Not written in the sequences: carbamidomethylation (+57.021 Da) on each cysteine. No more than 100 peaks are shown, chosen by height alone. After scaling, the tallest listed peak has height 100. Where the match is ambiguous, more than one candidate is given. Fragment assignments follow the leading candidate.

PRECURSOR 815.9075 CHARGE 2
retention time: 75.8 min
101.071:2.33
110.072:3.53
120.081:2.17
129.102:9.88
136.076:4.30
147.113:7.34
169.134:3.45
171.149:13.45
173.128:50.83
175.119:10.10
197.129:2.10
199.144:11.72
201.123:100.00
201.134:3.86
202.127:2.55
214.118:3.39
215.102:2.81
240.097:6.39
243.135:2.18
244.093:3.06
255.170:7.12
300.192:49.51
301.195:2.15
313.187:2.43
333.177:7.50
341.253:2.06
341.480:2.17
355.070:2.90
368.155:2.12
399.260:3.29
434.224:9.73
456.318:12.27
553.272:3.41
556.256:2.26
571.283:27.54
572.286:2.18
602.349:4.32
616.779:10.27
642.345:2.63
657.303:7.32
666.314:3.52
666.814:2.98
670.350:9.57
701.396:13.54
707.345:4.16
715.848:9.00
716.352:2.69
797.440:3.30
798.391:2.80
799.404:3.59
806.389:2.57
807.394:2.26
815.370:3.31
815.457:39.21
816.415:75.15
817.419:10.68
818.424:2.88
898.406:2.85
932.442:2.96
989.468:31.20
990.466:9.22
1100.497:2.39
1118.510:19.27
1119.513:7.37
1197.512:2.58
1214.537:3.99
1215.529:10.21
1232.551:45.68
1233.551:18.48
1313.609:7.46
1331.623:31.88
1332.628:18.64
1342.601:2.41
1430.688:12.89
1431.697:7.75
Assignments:
147.113	y1
333.177	y3
434.224	y4
571.283	y5
670.350	y6
932.442	y8
989.468	y9
1118.510	y10
1232.551	y11
616.779	y11²⁺
1331.623	y12
666.314	y12²⁺
1430.688	y13
715.848	y13²⁺
201.123	b2
300.192	b3
399.260	b4
642.345	b6
129.102	y1-H2O
553.272	y5-H2O
799.404	y7-H2O
1100.497	y10-H2O
1214.537	y11-H2O
1215.529	y11-NH3
1313.609	y12-H2O
657.303	y12-H2O²⁺
173.128	a2
171.149	VV-CO internal
199.144	VV internal
214.118	VN internal
244.093	NE internal
313.187	VVN internal
110.072	Imm-H
120.081	Imm-F
202.127	b2+i
301.195	b3+i
572.286	y5+i
666.814	y12²⁺+i
716.352	y13²⁺+i
990.466	y9+i
1119.513	y10+i
1233.551	y11+i
1332.628	y12+i
1431.697	y13+i
Leading candidate: TVVVNEGDFVHTGEK
ID confidence: 99%
Modifications: none | Formula: C71H111N19O25 | Calculated monoisotopic mass: 1629.7999 Da | Error: +0.4 ppm | Cleavages seen: 11 of 14 | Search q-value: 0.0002 | Precursor neutral mass: 1629.800 Da

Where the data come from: Sample conditions: organism: microbial mat metagenome (Epsilon- and Gammaproteobacteria); material: filamentous microbial biofilm; setting: shallow-water marine gas vent, about 3 m depth; extract: total protein, Laemmli buffer and urea, in-gel trypsin digest; method: label-free nanoLC-MS/MS, C18, Q Exactive HF, data-dependent acquisition. For digestion, trypsin was used.